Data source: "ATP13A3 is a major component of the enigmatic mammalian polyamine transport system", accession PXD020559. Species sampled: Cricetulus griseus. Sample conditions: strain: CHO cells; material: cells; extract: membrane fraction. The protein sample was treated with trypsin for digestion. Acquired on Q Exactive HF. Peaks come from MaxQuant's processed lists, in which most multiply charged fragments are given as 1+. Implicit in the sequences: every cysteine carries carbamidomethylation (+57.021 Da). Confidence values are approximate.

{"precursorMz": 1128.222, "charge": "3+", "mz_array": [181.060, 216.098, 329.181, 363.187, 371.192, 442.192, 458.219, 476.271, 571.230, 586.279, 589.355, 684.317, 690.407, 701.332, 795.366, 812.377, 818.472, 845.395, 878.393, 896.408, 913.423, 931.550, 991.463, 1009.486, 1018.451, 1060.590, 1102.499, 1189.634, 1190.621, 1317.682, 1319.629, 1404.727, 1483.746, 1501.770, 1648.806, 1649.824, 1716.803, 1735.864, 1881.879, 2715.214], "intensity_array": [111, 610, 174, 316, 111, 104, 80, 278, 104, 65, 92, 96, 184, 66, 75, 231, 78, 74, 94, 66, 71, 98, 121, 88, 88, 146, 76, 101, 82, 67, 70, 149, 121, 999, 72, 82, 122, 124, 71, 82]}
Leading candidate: SQIEQLNQQNHQQASFPSQEELQTIISEK
Estimated confidence: secure
Calculated mass: 3381.6437 Da | Residues whose order the peaks leave open: S1-Q2, L6-A14, S15-F16, S27-K29
Fragment ions: b2 216.098, b3 329.181, y3 363.187, internal QIE 371.192, internal PSQE 442.192, b4 458.219, y4 476.271, b5 586.279, y5 589.355, internal PSQEEL 684.317, y6 690.407, y7 818.472, y8 931.550, y9 1060.590, y10 1189.634, y11 1317.682, y12 1404.727, y13-H2O 1483.746, y13 1501.770, b15-H2O 1716.803, y15 1735.864, b16 1881.879